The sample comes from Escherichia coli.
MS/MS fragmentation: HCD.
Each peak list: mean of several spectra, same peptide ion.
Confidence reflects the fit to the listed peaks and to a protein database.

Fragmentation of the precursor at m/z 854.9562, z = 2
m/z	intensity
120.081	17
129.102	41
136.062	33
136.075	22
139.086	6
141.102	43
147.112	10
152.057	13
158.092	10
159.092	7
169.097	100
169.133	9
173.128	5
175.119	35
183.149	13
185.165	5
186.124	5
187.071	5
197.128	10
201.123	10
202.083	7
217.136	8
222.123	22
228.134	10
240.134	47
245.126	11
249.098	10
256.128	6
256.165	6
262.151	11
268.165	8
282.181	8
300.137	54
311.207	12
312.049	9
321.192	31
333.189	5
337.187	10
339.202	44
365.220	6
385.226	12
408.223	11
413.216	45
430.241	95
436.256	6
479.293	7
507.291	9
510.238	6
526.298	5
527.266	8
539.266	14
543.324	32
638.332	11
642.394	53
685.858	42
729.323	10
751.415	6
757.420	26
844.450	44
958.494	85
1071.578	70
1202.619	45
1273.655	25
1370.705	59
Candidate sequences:
* Q[-17.0265]KVPAMLNSDVLPASR: 0.99
Elemental formula: C74H125N21O23S
Monoisotopic mass: 1707.8978 Da
Cleavages seen: 14 of 15
Fragment annotation: 175.119 [y(1)]; 262.151 [y(2)]; 333.189 [y(3)]; 430.241 [y(4)]; 543.324 [y(5)]; 642.394 [y(6)]; 757.420 [y(7)]; 844.450 [y(8)]; 958.494 [y(9)]; 1071.578 [y(10)]; 1202.619 [y(11)]; 1273.655 [y(12)]; 1370.705 [y(13)]; 685.858 [y(13)^2]; 240.134 [b(2)]; 339.202 [b(3)]; 436.256 [b(4)]; 507.291 [b(5)]; 638.332 [b(6)]; 751.415 [b(7)]; 158.092 [y(1)-NH3]; 245.126 [y(2)-NH3]; 413.216 [y(4)-NH3]; 526.298 [y(5)-NH3]; 222.123 [b(2)-H2O]; 321.192 [b(3)-H2O]; 311.207 [a(3)]; 479.293 [a(5)]; 141.102 [int(PA-CO)]; 169.097 [int(PA)]; 169.133 [int(VP-CO)]; 197.128 [int(VP)]; 202.083 [int(NS)]; 228.134 [int(LN)]; 256.128 [int(PAS)]; 268.165 [int(VPA)]; 282.181 [int(LPA)]; 300.137 [int(PAM)]; 527.266 [int(PAMLN)]